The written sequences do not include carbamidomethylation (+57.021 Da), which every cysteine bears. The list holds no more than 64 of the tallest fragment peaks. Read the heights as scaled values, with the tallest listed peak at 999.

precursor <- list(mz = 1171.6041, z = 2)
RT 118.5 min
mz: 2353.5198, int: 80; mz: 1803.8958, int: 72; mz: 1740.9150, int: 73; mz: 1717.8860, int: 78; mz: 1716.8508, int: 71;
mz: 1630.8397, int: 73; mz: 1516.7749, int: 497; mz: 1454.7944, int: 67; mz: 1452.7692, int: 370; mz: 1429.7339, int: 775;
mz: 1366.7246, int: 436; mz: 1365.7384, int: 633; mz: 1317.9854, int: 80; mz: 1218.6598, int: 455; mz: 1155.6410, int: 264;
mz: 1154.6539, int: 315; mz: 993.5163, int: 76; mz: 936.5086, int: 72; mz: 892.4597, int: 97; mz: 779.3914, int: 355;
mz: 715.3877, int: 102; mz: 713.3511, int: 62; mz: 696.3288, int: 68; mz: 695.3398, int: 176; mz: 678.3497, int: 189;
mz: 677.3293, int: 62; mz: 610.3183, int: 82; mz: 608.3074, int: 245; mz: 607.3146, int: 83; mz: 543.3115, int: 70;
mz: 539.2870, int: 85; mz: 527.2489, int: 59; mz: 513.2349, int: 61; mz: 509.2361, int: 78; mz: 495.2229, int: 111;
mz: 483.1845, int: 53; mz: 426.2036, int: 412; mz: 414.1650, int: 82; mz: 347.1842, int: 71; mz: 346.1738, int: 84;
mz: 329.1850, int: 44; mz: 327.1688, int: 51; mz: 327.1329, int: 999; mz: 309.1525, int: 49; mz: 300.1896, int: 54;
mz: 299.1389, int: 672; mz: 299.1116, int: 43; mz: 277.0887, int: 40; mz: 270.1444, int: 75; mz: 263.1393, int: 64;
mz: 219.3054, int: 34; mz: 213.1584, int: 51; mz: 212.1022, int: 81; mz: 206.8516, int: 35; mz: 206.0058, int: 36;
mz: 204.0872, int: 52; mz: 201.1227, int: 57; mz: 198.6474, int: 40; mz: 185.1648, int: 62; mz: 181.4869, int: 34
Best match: YYVLSSLSPNPQTLTALM[+15.9949]EAK, secure
Mods: oxidation on M18
Elemental formula: C105H168N24O34S
Calculated monoisotopic mass: 2341.1875 Da
Mass error: +2.6 ppm
Bonds covered: 12 of 20
Protein: Microtubule-associated protein futsch,Electromotor neuron-associated protein 2 (MEDL_48354, A0A8S3TQ29)
Residues: 1329-1349
Observed mass: 2341.194 Da
Order not shown by the fragments: P9-N10, P11-Q12, T13-L14, L17-K21
What each peak is:
607.3146: y5
678.3497: y6 +A
779.3914: y7 +T
993.5163: y9 +TL
1218.6598: y11 +PQ
1429.7339: y13 +PN
1516.7749: y14 +S
1716.8508: y16 +SL
1803.8958: y17 +S
327.1329: b2 +YY
426.2036: b3 +V
539.2870: b4 +L
713.3511: b6 +SS
201.1227: y2-NH3
329.1850: y3-H2O
543.3115: y5-CH4SO
1365.7384: y13-CH4SO
1452.7692: y14-CH4SO
608.3074: b5-H2O
695.3398: b6-H2O
1717.8860: b16-H2O
299.1389: a2
185.1648: int. VL-CO
212.1022: int. PN
213.1584: int. VL
263.1393: int. YV
300.1896: int. VLS
327.1688: int. PQT

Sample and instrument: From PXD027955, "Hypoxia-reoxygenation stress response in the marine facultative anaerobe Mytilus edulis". The specimen is from Mytilus edulis. Recorded for this sample: material: digestive gland mitochondria; extract: phosphoprotein enrichment; treatment: normoxic control. enzyme=trypsin. Acquisition was done on Q Exactive.